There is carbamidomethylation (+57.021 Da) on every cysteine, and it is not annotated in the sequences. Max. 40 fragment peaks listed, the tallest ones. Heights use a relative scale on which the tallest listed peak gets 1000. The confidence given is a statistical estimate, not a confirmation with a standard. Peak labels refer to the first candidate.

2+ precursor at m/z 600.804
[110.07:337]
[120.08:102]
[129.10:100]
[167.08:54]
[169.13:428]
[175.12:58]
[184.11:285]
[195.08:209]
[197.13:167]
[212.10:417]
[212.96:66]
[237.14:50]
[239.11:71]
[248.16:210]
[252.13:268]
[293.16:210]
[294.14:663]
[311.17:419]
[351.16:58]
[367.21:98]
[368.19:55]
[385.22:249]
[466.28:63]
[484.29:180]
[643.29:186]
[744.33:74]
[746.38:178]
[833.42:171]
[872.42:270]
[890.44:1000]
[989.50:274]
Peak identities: 110.07 imm H; 120.08 imm F; 129.10 y1-18; 169.13 int PV-28; 184.11 a2; 195.08 b2-17; 197.13 int PV; 212.10 b2; 237.14 int VH; 239.11 int HT; 248.16 y2; 293.16 b3-18; 294.14 b3-17; 311.17 b3; 351.16 b4-17; 367.21 y3-18; 368.19 b4; 385.22 y3; 466.28 y4-18; 484.29 y4; 746.38 y6; 833.42 y7; 872.42 y8-18; 890.44 y8; 989.50 y9
Candidate: NPVGSFDVHTK
Est. probability: 99%
Modified residues: none; Chemical formula: C53H81N15O17; Explained intensity: 90%; Bond coverage: 7 of 10; Observed mass: 1199.593 Da; Order not shown by the fragments: N1-P2, F6-D7, T10-K11

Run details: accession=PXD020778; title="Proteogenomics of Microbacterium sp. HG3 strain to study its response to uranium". The sample under study is from Microbacterium sp. Protein cleavage by trypsin. Measured on Q Exactive HF.